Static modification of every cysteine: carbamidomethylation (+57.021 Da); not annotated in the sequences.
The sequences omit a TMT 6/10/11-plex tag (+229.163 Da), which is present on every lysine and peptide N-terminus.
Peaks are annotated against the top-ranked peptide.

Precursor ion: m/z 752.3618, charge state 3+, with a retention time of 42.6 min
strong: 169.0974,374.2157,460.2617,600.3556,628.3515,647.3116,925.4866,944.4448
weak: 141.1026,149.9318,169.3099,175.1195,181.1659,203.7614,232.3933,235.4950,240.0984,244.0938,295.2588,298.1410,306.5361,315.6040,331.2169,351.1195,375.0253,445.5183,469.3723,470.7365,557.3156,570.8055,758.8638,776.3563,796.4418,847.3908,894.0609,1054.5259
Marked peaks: 175.1195 = y1 +R, 374.2157 = y3 +QA, 647.3116 = y6 +GTD, 776.3563 = y7 +E, 847.3908 = y8 +A, 944.4448 = y9 +P, 331.2169 = b1 +T, 460.2617 = b2 +E, 557.3156 = b3 +P, 628.3515 = b4 +A, 796.4418 = b6 +PA, 925.4866 = b7 +E, 1054.5259 = b8 +E, 600.3556 = a4, 141.1026 = internal PA-CO, 169.0974 = internal PA, 244.0938 = internal DQ, 298.1410 = internal EPA
Potential peptides: {"TEPAPAEEQEPAEGTDQAR": "99%"}
Calculated mass: 2254.0552 Da; Mass error: +3.7 ppm; Intensity explained: 71%; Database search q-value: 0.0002; Protein: A-kinase anchor protein 12 (Akap12, Q9WTQ5); Neutral mass: 2254.064 Da

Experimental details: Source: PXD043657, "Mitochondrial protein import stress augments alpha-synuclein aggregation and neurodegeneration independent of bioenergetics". The sample originates from Mus musculus. Protease used: trypsin. Run on Orbitrap Fusion Lumos.